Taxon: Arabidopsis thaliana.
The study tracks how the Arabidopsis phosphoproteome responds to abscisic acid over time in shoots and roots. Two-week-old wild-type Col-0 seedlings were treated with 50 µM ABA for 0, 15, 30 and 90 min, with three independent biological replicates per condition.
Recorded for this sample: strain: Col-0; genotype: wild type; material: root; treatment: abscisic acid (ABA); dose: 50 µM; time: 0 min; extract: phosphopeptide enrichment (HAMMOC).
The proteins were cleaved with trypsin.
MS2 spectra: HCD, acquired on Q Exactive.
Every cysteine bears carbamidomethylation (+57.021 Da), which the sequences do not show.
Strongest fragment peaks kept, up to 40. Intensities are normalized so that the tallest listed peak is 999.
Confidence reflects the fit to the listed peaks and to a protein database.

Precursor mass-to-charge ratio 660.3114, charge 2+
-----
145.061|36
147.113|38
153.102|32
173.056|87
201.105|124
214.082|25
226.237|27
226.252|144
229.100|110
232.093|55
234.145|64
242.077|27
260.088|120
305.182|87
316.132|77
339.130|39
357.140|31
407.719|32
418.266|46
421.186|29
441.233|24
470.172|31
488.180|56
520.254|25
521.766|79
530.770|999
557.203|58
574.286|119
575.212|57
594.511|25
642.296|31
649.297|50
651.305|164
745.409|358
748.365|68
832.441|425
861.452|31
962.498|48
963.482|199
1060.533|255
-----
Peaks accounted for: 147.113 -> y1 +K; 234.145 -> y2 +S; 305.182 -> y3 +A; 418.266 -> y4 +I; 745.409 -> y7 +PTE; 832.441 -> y8 +S; 963.482 -> y9 +M; 1060.533 -> y10 +P; 530.770 -> y10²⁺; 574.286 -> y11²⁺ +S; 173.056 -> b2 +N(+0.98)G; 260.088 -> b3 +S; 357.140 -> b4 +P; 488.180 -> b5 +M; 575.212 -> b6 +S; 407.719 -> y8-H2O²⁺; 521.766 -> y10-H2O²⁺; 242.077 -> b3-H2O; 339.130 -> b4-H2O; 470.172 -> b5-H2O; 557.203 -> b6-H2O; 145.061 -> a2; 232.093 -> a3; 651.305 -> precursor-H2O²⁺; 201.105 -> int PM-CO; 229.100 -> int PM; 316.132 -> int SPM; 441.233 -> int PTEI
Peptide call: N(+0.98)GSPMSPTEIASK (99%)
Chemical formula: C54H90N14O22S; Calculated mass: 1318.6075 Da; Bonds covered: 9 of 12; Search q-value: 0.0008; Measured neutral mass: 1318.608 Da; Order not shown by the fragments: N1-G2, P7-E9